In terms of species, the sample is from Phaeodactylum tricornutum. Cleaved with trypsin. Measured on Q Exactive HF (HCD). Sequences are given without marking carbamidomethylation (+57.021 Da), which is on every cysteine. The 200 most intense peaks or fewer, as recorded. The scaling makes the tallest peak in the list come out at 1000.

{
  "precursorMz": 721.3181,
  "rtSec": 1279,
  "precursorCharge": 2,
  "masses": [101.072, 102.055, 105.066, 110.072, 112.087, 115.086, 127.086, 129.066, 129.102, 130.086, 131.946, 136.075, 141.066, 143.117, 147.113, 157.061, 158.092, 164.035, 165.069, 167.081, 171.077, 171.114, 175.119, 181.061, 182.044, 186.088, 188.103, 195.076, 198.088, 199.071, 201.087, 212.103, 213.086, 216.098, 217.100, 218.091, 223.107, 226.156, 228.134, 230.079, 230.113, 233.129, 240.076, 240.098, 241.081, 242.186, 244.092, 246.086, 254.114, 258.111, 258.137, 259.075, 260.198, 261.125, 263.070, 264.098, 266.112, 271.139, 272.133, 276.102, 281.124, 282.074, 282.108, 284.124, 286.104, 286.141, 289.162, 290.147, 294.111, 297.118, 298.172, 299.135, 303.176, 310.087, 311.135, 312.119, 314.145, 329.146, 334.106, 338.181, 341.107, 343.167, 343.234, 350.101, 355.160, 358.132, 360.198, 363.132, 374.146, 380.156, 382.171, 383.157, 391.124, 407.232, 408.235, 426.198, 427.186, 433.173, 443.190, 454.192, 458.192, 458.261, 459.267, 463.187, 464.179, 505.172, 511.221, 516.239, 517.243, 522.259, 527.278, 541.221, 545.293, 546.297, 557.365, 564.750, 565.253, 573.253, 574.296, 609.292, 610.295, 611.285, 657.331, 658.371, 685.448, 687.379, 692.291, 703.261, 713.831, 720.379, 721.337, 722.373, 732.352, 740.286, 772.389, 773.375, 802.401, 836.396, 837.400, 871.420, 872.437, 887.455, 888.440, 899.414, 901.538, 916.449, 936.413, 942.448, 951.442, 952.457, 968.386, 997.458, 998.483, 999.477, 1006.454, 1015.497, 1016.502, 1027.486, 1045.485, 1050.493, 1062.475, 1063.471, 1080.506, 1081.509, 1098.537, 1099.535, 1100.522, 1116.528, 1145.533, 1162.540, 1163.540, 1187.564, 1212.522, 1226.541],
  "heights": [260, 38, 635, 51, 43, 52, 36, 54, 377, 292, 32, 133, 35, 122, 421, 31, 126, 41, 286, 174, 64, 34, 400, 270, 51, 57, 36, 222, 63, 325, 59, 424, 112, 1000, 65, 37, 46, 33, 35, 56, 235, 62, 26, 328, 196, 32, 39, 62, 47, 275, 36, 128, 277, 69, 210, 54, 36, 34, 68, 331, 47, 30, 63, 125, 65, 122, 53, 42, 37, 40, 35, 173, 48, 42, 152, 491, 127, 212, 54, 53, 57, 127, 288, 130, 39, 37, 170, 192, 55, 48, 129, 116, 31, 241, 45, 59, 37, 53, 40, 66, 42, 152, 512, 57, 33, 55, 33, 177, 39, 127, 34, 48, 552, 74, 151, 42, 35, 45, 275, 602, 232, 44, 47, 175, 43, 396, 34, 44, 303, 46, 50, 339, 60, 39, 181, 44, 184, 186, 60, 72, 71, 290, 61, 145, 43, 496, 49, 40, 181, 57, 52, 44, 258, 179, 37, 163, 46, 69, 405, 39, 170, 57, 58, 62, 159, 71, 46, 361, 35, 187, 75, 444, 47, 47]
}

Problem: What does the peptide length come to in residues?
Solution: The peptide has 12 residues.

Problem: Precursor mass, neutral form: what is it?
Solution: Neutral mass: 1440.622 Da; formula: (m/z − 1.00728) × 2.

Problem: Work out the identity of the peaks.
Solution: y1 at 147.113, y2 at 260.198, y3 at 407.232, y4 at 522.259, y5 at 609.292, y8 at 951.442, y10 at 1226.541, b2 at 216.098, b3 at 363.132, y1-H2O at 129.102, y1-NH3 at 130.086, y2-H2O at 242.186, y3-CH4SO at 343.234, y4-CH4SO at 458.261, y5-CH4SO at 545.293, y9-NH3 at 1062.475, y10-CH4SO at 1162.540, b2-H2O at 198.088, b2-NH3 at 199.071, b3-CH4SO at 299.135, a2 at 188.103, immonium Q at 101.072, b2 M+1 at 217.100, y3 M+1 at 408.235, y5-CH4SO M+1 at 546.297, y5 M+1 at 610.295, y9-NH3 M+1 at 1063.471, y10-CH4SO M+1 at 1163.540

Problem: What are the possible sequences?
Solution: SQM[Oxidation]QDNISDM[Oxidation]LK (0.99)
Apparently also in the isolation window: NAQEVTDKPSLIK, 2+, precursor 721.90. Ions: b2 at 186.088, b3 at 314.145, b4 at 443.190, y5 at 557.365, y8 at 901.538